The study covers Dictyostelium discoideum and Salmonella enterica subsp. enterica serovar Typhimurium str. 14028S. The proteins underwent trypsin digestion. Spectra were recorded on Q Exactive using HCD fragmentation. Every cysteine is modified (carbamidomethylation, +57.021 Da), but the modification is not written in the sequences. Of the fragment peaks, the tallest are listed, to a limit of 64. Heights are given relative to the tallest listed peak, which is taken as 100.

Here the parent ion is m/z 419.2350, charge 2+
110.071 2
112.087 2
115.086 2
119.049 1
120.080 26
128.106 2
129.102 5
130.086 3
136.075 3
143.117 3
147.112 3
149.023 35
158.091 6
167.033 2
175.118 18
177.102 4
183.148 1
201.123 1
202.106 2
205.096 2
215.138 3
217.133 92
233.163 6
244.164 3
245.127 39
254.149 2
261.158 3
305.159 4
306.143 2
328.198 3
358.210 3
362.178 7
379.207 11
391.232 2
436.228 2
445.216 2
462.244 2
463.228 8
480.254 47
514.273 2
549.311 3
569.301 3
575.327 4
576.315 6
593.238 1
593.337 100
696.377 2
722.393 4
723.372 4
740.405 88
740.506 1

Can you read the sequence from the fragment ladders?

The neutral mass of the precursor (m/z 419.2350, 2+) is 836.455 Da.

In the y series, reading runs from the C-terminus and begins at water plus a proton (19.018):
y1 175.118: +156.100 = R
y3 379.207: +204.089 = a gap that could be F + G
y4 480.254: +101.047 = T
y5 593.337: +113.083 = L/I
y6 740.405: +147.068 = F
Last y ion to MH+: 97.06 = P

The b ladder begins at 1.007 (a proton) and is read from the N-terminus:
b2 245.127: +244.120 = a gap that could be F + P, or L/I + M
b3 358.210: +113.083 = L/I

Sequence with mass gaps: PFLT(204.089 Da)R. I and L are not distinguished.

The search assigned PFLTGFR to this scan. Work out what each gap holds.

204.089 = GF (calculated 204.090)
Its calculated mass is 836.454 Da, and the precursor gives 836.455.

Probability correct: 0.99
Assignments:
y1	175.118
y3	379.207
y4	480.254
y5	593.337
y6	740.405
b2	245.127
b3	358.210
y1-NH3	158.091
y2-NH3	305.159
y3-NH3	362.178
y4-H2O	462.244
y4-NH3	463.228
y5-H2O	575.327
y5-NH3	576.315
y6-H2O	722.393
y6-NH3	723.372
a2	217.133
int(GF-CO)	177.102
int(GF)	205.096
int(LT)	215.138
int(FL-CO)	233.163
int(FL)	261.158
int(TGF)	306.143
imm. R-NH3	112.087
imm. F	120.080